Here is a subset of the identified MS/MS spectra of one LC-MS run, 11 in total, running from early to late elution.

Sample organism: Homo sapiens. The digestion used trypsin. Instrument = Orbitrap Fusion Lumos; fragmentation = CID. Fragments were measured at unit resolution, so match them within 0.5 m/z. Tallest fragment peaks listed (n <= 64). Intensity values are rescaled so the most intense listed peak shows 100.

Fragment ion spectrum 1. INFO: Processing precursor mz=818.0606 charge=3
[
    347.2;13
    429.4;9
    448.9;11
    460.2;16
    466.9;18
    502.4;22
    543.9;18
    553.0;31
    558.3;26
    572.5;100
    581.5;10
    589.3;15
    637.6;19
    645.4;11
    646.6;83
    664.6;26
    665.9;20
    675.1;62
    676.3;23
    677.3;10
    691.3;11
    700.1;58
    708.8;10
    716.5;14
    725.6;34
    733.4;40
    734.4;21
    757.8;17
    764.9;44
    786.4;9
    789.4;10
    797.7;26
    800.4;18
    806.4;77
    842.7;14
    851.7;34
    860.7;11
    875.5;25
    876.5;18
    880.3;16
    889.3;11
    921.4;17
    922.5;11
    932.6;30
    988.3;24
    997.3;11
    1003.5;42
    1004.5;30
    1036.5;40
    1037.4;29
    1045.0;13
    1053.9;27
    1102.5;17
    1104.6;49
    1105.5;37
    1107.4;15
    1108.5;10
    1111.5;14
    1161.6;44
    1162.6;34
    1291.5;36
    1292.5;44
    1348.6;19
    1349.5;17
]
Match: (tmt)-ASGLSTEGATGPSADTSGSELDGR (very high)
Calculated monoisotopic mass: 2451.1564 Da | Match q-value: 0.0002 | Protein's organism: Homo sapiens
Explained peaks:
ion	m/z
y3	347.2
y4	460.2
b4	558.3
y5	589.3
b5	645.4
y13(2+)	646.6
b13-18(2+)	664.6
y14-18(2+)	665.9
y14(2+)	675.1
y6	676.3
y6 isotope	677.3
b14-18(2+)	700.1
b14(2+)	708.8
y15(2+)	725.6
y7	733.4
y7 isotope	734.4
y17(2+)	789.4
b17-18(2+)	851.7
b17(2+)	860.7
b7	875.5
b7 isotope	876.5
y9	921.4
y9 isotope	922.5
b19(2+) or b8	932.6
b20(2+)	997.3
b9	1003.5
y10	1036.5
y10 isotope	1037.4
b10	1104.6
b10 isotope	1105.5
y11	1107.4
y11 isotope	1108.5
b22(2+)	1111.5
b11	1161.6
b11 isotope	1162.6
y13	1291.5
y14	1348.6
y14 isotope	1349.5

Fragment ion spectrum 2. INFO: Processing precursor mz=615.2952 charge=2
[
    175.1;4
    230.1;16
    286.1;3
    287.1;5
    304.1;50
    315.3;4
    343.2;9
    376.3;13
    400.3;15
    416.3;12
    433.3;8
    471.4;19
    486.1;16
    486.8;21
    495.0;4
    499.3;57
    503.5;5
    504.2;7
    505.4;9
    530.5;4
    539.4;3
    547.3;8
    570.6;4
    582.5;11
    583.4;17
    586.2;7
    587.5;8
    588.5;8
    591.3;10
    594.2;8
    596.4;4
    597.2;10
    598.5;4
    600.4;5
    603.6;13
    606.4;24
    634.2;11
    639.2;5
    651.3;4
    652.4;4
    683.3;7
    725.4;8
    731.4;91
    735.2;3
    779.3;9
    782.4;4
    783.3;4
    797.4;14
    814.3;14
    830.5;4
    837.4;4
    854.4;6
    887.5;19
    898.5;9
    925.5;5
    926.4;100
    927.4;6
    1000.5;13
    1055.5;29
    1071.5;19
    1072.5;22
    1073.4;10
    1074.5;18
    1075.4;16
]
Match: (tmt)-WMSYEER (very high)
Calculated monoisotopic mass: 1228.5749 Da | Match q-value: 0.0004 | Protein's organism: Homo sapiens
Explained peaks:
ion	m/z
y1	175.1
y2-18	286.1
y2-17	287.1
y2	304.1
b1	416.3
y3	433.3
b2	547.3
b3	634.2
y5	683.3
b4-18	779.3
b4	797.4
y6	814.3
b5	926.4
b5 isotope	927.4
b6	1055.5

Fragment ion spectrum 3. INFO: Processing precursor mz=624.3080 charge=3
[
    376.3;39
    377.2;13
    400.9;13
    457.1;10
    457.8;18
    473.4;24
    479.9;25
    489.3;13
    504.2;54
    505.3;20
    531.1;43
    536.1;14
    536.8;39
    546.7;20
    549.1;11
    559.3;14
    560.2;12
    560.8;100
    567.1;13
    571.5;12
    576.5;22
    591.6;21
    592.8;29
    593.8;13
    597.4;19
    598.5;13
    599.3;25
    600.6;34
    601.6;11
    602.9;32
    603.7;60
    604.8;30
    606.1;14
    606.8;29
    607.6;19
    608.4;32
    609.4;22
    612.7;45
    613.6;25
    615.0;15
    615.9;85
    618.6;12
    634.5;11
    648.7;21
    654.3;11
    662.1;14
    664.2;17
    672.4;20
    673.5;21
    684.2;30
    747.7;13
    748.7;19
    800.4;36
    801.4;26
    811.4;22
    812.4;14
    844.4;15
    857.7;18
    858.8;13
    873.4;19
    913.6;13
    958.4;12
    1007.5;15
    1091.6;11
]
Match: (tmt)-IESIQLM(ox)M(ox)DSETGR (very high)
Calculated monoisotopic mass: 1869.9015 Da | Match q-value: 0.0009 | Protein's organism: Homo sapiens
Explained peaks:
ion	m/z
y8(2+)	479.9
b7(2+)	531.1
y9(2+)	536.1
b3	559.3
y10(2+)	600.6
p-18(3+)	618.6
b9(2+)	662.1
y6	664.2
b4	672.4
b5	800.4
y7	811.4
y7 isotope	812.4
b6	913.6
y8	958.4

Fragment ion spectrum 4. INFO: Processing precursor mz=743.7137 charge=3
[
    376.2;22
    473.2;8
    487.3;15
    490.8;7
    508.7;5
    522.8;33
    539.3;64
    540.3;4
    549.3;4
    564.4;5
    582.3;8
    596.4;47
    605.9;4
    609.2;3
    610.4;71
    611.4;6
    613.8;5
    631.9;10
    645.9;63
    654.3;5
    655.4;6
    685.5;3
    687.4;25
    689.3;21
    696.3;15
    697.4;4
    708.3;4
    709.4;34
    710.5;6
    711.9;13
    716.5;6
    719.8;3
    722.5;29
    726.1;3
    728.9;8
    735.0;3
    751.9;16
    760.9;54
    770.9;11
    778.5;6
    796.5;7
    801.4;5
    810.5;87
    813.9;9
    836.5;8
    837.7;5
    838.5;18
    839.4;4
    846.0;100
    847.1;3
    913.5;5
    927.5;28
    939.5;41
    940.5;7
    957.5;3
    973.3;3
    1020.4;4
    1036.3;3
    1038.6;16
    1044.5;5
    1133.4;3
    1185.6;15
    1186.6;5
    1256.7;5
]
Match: (tmt)-QSEDM(ox)HAFVTEVAYK(tmt) (very high)
Calculated monoisotopic mass: 2228.1189 Da | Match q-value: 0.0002 | Protein's organism: Homo sapiens
Explained peaks:
ion	m/z
y1	376.2
b6(2+)	487.3
b7(2+)	522.8
y2	539.3
y2 isotope	540.3
b8(2+)	596.4
y3	610.4
y3 isotope	611.4
b9(2+)	645.9
b10-18(2+)	687.4
b4	689.3
b10(2+)	696.3
y4	709.4
y4 isotope	710.5
b11-18(2+)	751.9
b11(2+)	760.9
y11(2+)	770.9
b12-18(2+)	801.4
b12(2+)	810.5
y5	838.5
y5 isotope	839.4
b13(2+)	846.0
b14(2+) or y14-18(2+)	927.5
y6	939.5
y6 isotope	940.5
b6	973.3
y7	1038.6
b7	1044.5
y8	1185.6
y8 isotope	1186.6
y9	1256.7

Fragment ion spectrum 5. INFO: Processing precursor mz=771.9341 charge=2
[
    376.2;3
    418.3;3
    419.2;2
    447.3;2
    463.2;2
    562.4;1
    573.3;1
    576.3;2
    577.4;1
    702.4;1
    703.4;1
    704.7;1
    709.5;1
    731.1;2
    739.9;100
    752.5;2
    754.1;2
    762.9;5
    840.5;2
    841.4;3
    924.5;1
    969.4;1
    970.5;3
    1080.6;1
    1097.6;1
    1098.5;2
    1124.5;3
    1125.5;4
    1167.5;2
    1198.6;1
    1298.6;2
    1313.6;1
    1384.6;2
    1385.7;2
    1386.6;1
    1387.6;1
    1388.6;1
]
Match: (tmt)-LM(ox)ENTFVSK(tmt) (high)
Calculated monoisotopic mass: 1541.8529 Da | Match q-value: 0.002 | Protein's organism: Homo sapiens
Explained peaks:
ion	m/z
y1	376.2
p-18(2+)	762.9

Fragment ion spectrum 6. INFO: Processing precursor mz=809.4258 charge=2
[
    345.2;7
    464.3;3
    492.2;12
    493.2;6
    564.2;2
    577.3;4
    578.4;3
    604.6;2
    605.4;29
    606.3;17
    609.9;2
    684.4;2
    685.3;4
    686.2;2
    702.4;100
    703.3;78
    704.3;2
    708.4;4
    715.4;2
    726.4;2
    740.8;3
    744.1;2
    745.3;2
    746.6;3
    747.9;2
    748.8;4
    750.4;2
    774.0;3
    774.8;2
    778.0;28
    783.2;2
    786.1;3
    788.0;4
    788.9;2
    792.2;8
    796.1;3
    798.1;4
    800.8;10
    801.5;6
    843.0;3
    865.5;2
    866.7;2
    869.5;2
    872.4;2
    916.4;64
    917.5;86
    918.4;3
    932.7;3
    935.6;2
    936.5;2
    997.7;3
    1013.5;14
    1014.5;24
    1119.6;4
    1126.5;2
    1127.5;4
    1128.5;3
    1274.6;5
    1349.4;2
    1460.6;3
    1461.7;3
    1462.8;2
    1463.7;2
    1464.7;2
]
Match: (tmt)-DFLPVDPATSNGR (very high)
Calculated monoisotopic mass: 1616.8361 Da | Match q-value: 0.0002 | Protein's organism: Homo sapiens
Explained peaks:
ion	m/z
b1	345.2
a2	464.3
b2	492.2
a3	577.3
b3 or y6	605.4
y7-17	685.3
y7-17 isotope	686.2
y7 or b4	702.4
b5	801.5
y9	916.4
y10	1013.5
y11	1126.5

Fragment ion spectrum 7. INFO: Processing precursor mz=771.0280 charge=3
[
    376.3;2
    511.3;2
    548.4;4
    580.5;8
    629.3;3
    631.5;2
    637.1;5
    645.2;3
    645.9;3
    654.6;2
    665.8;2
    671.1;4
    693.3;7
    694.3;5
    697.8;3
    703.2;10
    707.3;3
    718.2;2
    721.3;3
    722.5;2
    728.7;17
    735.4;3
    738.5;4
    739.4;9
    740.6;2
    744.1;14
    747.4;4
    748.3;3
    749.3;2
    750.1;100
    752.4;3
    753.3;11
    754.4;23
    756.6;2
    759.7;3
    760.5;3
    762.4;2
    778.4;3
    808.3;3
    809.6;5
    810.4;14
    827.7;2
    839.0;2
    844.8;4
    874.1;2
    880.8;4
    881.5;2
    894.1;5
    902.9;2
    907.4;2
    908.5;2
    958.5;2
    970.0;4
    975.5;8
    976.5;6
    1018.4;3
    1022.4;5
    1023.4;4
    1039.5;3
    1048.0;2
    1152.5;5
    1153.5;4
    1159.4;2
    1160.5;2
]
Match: (tmt)-EM(ox)FEVTGLHDVDQGWM(ox)R (very high)
Calculated monoisotopic mass: 2310.0612 Da | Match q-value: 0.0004 | Protein's organism: Homo sapiens
Explained peaks:
ion	m/z
y9(2+)	580.5
y5	693.3
b10(2+)	703.2
b11(2+)	752.4
a4	754.4
y6	808.3
b12(2+)	810.4
b13(2+)	874.1
b5	881.5
y7	907.4
y8	1022.4
b7	1039.5
b8	1152.5
b8 isotope	1153.5
y9	1159.4

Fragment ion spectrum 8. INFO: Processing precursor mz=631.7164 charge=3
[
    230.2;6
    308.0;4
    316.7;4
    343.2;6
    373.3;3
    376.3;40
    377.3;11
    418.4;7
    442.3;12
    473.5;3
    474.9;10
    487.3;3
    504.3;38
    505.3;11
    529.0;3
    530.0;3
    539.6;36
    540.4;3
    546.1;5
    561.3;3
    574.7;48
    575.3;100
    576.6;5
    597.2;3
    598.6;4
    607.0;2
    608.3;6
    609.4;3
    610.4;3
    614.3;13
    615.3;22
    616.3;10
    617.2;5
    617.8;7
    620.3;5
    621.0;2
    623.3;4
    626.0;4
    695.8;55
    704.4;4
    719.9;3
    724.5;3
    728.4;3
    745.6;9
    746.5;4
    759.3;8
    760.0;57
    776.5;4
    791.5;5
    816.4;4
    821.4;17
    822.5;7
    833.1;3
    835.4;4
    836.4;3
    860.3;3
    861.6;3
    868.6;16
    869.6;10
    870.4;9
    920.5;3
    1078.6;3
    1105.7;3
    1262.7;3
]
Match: (tmt)-HNQLILEAIQQK(tmt) (very high)
Calculated monoisotopic mass: 1892.1249 Da | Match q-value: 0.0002 | Protein's organism: Homo sapiens
Explained peaks:
ion	m/z
y3(2+)	316.7
y1	376.3
y1 isotope	377.3
b5(2+)	418.4
y6(2+)	473.5
b6(2+)	474.9
y2-17	487.3
y2	504.3
y2 isotope	505.3
b7(2+)	539.6
b8(2+)	575.3
y3-18	614.3
y3-17	615.3
y3-17 isotope	616.3
b10(2+)	695.8
b4-18	704.4
y4-17	728.4
y4	745.6
y4 isotope	746.5
y5	816.4
b5	835.4
b5 isotope	836.4

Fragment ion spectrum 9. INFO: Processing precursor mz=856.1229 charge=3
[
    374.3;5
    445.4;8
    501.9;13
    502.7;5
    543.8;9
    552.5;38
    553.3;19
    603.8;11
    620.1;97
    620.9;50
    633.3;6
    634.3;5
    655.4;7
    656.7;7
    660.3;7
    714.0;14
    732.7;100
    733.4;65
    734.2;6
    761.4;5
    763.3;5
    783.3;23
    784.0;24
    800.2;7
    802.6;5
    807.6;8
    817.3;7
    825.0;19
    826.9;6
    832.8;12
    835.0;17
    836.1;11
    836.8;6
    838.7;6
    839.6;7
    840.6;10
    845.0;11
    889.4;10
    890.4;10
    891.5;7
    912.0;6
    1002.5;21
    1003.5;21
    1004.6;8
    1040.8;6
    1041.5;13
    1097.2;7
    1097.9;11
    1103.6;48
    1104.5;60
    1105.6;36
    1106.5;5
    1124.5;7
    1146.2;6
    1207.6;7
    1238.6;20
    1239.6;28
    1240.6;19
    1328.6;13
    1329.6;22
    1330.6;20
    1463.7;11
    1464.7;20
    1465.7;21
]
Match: (tmt)-SGMQQQITPQPPLNAQMLAQR (high)
Calculated monoisotopic mass: 2565.3359 Da | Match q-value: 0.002 | Protein's organism: Homo sapiens
Explained peaks:
ion	m/z
b6(2+)	445.4
b7(2+)	501.9
b8(2+)	552.5
y11(2+)	620.1
b4	633.3
y13(2+)	732.7
a5	733.4
b5	761.4
y14(2+)	783.3
y7	817.3
y15(2+)	839.6
b6	889.4
b7	1002.5
b17(2+)	1040.8
b8	1103.6
y11	1238.6
b10	1328.6
y13	1463.7

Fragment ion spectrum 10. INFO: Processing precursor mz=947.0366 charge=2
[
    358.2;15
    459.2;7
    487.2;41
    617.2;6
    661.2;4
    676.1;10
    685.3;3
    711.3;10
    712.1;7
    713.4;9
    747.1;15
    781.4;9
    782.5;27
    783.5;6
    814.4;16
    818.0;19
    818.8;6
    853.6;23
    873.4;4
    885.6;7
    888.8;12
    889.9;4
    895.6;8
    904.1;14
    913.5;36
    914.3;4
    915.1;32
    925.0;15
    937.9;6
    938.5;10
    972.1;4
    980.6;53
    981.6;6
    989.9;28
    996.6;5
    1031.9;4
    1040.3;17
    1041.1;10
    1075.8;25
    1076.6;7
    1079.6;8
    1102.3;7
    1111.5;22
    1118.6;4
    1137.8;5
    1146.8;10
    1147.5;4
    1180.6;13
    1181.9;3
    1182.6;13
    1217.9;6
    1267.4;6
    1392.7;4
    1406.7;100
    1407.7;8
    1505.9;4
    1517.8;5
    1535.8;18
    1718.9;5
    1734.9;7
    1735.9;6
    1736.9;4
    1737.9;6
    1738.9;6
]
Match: (tmt)-QEPETVPTPALLNVR (very high)
Calculated monoisotopic mass: 1892.0570 Da | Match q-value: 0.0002 | Protein's organism: Homo sapiens
Explained peaks:
ion	m/z
b1	358.2
a2	459.2
b2	487.2
b4	713.4
y7	782.5
y7 isotope	783.5
b5	814.4
a6	885.6
b6-18	895.6
b6	913.5
b6 isotope	914.3
y9	980.6
y9 isotope	981.6
y10	1079.6
b8	1111.5
y11	1180.6
b11	1392.7
y13	1406.7
y13 isotope	1407.7
b12	1505.9
y14-18	1517.8
y14	1535.8
b14	1718.9

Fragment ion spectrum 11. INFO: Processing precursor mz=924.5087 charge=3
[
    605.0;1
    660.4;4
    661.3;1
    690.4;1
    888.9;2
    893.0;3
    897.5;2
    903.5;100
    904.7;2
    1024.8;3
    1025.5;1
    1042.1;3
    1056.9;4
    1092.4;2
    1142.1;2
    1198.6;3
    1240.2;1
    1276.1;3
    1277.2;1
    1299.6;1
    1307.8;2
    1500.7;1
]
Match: (tmt)-M(ox)IVTPQSNRPVMGIVQDTLTAVR (high)
Calculated monoisotopic mass: 2770.5036 Da | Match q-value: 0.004 | Protein's organism: Homo sapiens
Explained peaks:
ion	m/z
y6	660.4
y6 isotope	661.3
b4	690.4
b6-18	897.5
y8	903.5
y8 isotope	904.7
y19(2+)	1042.1
b17(2+)	1056.9
y22(2+)	1198.6